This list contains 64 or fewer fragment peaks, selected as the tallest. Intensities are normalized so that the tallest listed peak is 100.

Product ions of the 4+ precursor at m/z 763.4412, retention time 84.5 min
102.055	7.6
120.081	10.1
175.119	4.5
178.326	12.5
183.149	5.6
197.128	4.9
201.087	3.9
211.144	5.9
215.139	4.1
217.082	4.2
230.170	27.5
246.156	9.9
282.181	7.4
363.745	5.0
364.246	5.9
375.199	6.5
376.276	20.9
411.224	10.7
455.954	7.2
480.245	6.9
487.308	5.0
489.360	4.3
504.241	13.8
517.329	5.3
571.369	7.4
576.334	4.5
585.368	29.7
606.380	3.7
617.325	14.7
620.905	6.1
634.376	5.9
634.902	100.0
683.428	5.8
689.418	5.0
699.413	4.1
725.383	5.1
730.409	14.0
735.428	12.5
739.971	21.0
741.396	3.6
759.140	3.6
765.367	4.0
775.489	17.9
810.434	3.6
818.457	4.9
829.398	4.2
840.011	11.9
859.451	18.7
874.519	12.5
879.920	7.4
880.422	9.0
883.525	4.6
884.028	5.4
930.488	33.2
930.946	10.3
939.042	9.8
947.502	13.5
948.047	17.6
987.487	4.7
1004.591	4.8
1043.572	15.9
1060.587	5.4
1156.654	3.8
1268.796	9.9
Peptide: [+229.1629]-GLK[+229.1629]ESPVVPLAESELLAEILEEAR, probability 0.99
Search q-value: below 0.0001; Protein: Trans-1,2-dihydrobenzene-1,2-diol dehydrogenase (Dhdh, Q9DBB8); Residues: 298-321; Organism: Mus musculus; Stretches of unproven order: G1-S5, P6-V7
Fragment assignments: 102.06 -> imm(E); 175.12 -> y1; 183.15 -> int. PL-CO; 197.13 -> int. PV; 201.09 -> int. AE; 211.14 -> int. PL; 217.08 -> int. ES; 230.17 -> intact tag; 246.16 -> y2; 282.18 -> int. PLA; 375.20 -> y3; 411.22 -> int. PLAE; 487.31 -> b5²⁺; 504.24 -> y4; 585.37 -> b7²⁺; 617.33 -> y5; 634.90 -> b8²⁺; 683.43 -> b9²⁺; 730.41 -> y6; 739.97 -> b10²⁺; 775.49 -> b11²⁺; 840.01 -> b12²⁺; 859.45 -> y7; 874.52 -> b13-H2O²⁺; 883.53 -> b13²⁺; 884.03 -> b13²⁺ M+1; 930.49 -> y8; 939.04 -> b14-H2O²⁺; 948.05 -> b14²⁺; 1004.59 -> b15²⁺; 1043.57 -> y9; 1156.65 -> y10; 1268.80 -> b8

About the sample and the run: Source species: Mus musculus. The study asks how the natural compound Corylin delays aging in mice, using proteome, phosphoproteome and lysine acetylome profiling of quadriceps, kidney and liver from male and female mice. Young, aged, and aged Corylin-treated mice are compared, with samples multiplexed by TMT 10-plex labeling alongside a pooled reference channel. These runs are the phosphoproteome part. Experimental condition: strain: C57BL/6J; material: quadriceps muscle; extract: TiO2 phosphopeptide enrichment (acetyl-lysine flow-through); sex: male; mixed groups: young, aged, aged + Corylin, pooled reference. Protease: trypsin. MS instrument: Orbitrap Fusion Lumos.